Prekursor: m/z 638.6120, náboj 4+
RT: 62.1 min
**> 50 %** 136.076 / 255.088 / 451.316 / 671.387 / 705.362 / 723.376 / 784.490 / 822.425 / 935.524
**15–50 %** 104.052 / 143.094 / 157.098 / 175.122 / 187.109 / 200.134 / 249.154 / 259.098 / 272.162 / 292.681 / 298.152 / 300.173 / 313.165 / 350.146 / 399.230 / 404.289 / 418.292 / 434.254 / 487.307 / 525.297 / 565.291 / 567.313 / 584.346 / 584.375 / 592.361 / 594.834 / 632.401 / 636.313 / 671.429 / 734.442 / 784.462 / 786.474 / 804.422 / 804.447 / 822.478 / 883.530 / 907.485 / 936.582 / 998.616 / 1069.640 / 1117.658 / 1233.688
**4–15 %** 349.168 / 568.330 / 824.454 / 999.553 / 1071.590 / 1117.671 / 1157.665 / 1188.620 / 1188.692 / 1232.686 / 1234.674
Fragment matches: 175.12 y1 +R | 487.31 y4 +AQI | 584.35 y5 +P | 292.68 y5^2 | 671.39 y6 +S | 784.46 y7 +I | 883.53 y8 +V | 1232.69 y11 +YAD | 434.25 b1 +(itraq8)-E | 565.29 b2 +M | 723.38 b4 +AS | 822.43 b5 +V | 935.52 b6 +L | 399.23 y3-NH3 | 705.36 b4-H2O | 804.42 b5-H2O | 187.11 int. SV | 272.16 int. LSA | 104.05 immonium M | 136.08 immonium Y
Proposed peptide: (itraq8)-EMASVLLSALYADVISPAQIR
Match probability: 0.99
Modifications: an iTRAQ 8-plex tag on the N-terminus
Formula: C107[13C]7H191N28[15N]O34S
Precursor mass error: +6.1 ppm
Explained intensity: 46%
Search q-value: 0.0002
Observed mass: 2550.419 Da
Residues the ladder does not order: A3-S4, L7-L10, Y11-D13, A18-I20

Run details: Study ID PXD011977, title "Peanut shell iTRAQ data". Organism of origin: Arachis hypogaea. Experimental condition: run type: fraction series; material: shell; extract: high-pH reversed-phase peptide fraction; itraq channels: mixed treatment conditions. Cleaved with trypsin. Spectra were acquired on TripleTOF 5600.